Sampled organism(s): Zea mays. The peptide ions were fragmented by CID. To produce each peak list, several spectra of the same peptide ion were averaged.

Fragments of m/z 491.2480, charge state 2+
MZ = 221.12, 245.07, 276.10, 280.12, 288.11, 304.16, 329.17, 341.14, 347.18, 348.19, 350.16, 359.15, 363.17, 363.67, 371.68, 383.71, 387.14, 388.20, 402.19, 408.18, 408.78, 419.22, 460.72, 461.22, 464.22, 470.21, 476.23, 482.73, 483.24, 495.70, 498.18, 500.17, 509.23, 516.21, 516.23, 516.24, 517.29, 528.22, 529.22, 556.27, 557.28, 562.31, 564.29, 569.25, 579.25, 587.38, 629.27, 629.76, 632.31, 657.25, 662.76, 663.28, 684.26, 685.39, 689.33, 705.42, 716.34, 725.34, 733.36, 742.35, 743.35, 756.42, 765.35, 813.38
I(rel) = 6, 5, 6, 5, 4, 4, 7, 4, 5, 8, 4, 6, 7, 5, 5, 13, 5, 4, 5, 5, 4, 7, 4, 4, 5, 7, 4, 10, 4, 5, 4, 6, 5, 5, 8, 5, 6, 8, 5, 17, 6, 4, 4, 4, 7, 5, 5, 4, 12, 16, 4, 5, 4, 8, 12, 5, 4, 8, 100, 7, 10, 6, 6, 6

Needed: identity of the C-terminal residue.
Lysine (K).

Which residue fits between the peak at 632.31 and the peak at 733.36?
Taking the difference yields 101.05, in agreement with threonine (T), residue mass 101.05.

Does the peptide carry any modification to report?
No modifications to list.

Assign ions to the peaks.
347.18 (y3), 517.29 (y5), 632.31 (y6), 733.36 (y7), 350.16 (b3), 329.17 (y3-H2O), 716.34 (y7-NH3), 221.12 (a2), 482.73 (parent-NH3^2+), 288.11 (int TDA), 483.24 (parent-NH3^2+ 13C)

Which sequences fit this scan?
TFTDAVEAK (confidence 99%)

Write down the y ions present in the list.
y3, y5, y6 and y7.

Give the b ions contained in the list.
b3.

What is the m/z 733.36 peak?
m/z 733.36 represents y7, namely the last 7 residues (TDAVEAK), charge 1+.